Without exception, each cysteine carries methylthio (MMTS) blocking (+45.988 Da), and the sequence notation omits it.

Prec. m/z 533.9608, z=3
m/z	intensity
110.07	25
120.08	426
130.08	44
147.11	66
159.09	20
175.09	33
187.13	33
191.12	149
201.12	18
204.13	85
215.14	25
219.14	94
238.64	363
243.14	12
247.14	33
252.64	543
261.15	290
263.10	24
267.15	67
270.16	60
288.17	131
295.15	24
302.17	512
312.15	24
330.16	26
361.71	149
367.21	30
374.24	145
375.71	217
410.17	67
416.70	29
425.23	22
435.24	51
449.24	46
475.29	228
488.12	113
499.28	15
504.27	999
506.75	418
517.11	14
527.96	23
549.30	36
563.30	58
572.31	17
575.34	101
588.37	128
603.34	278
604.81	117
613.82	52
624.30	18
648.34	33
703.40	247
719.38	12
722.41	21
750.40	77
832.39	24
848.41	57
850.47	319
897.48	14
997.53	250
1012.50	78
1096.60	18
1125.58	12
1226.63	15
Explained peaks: y1 +K 147.11, y2 +G 204.13, y3 +G 261.15, y4 +I 374.24, y5 +T 475.29, y6 +I 588.37, y7 +D 703.40, y8 +F 850.47, y9 +F 997.53, y9++ 499.28, y10 +V 1096.60, b2 +[Acetyl]-AR 270.16, b3 +P 367.21, b4 +H 504.27, b4++ 252.64, b5 +V 603.34, b5++ 302.17, b6 +F 750.40, b6++ 375.71, b7 +F 897.48, b7++ 449.24, b8 +D 1012.50, b8++ 506.75, b9 +I 1125.58, b9++ 563.30, b10 +T 1226.63, b10++ 613.82, y3-H2O 243.14, b10-H2O++ 604.81, a5 575.34, a6 722.41, parent-H2O+++ 527.96, internal IT 215.14, internal VF 247.14, internal FD 263.10, internal DIT-H2O 312.15, internal DIT 330.16, internal FFD 410.17, immonium H 110.07, immonium F 120.08
Proposed sequence: [Acetyl]-ARPHVFFDITIGGK
How sure: confident, 99%
Modified residues: acetylation on the N-terminus | Elemental formula: C75H114N20O19 | Mass error: +2.3 ppm | Matched intensity: 80% | Observed mass: 1598.861 Da

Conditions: Origin (species): Heligmosomoides polygyrus bakeri. The sample: material: excretory-secretory products; time: L4 stage (6 days post infection). Cleaved with trypsin. Acquisition instrument: LTQ Orbitrap Elite.